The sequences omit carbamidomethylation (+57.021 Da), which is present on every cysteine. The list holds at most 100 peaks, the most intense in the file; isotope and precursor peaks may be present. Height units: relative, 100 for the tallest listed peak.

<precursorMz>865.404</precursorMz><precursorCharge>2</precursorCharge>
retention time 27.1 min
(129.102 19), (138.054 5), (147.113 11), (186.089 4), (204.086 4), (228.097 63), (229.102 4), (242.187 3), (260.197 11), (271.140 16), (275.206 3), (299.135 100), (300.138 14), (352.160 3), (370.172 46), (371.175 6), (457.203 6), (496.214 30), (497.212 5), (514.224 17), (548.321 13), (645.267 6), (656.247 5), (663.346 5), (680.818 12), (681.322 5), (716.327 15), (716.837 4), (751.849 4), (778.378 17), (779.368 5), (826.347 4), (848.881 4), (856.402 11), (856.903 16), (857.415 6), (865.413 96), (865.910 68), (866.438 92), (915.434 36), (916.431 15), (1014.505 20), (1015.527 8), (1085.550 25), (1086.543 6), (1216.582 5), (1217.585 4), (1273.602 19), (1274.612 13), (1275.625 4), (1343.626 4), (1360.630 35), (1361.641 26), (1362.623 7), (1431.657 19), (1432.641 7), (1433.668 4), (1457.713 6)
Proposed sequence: (ac)-ANAASGMAVHDDCKLK (confident)
Mods: acetylation on the N-terminus | Elemental formula: C70H116N22O25S2 | Bond coverage: 13 of 15 | Precursor neutral mass: 1728.793 Da
Explained peaks:
  129.102 y1-H2O
  147.113 y1
  186.089 int(NA)
  228.097 b2
  229.102 b2 M+1
  242.187 y2-H2O
  260.197 y2
  271.140 a3
  299.135 b3
  300.138 b3 M+1
  352.160 b4-H2O
  370.172 b4
  371.175 b4 M+1
  457.203 b5
  496.214 b6-H2O
  514.224 b6
  548.321 y4
  645.267 b7
  663.346 y5
  680.818 y12^2+
  681.322 y12^2+ M+1
  716.327 y13^2+
  751.849 y14^2+
  778.378 y6
  856.402 precursor-H2O^2+
  856.903 precursor-H2O^2+ M+1
  915.434 y7
  916.431 y7 M+1
  1014.505 y8
  1085.550 y9
  1216.582 y10
  1217.585 y10 M+1
  1273.602 y11
  1274.612 y11 M+1
  1275.625 y11 M+2
  1343.626 y12-NH3
  1360.630 y12
  1361.641 y12 M+1
  1431.657 y13

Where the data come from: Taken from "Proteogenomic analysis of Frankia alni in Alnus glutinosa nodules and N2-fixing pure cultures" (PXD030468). Experimental condition: organism: Frankia alni; strain: ACN14a. Peptides were produced with trypsin as the protease. Instrument of acquisition: Q Exactive HF.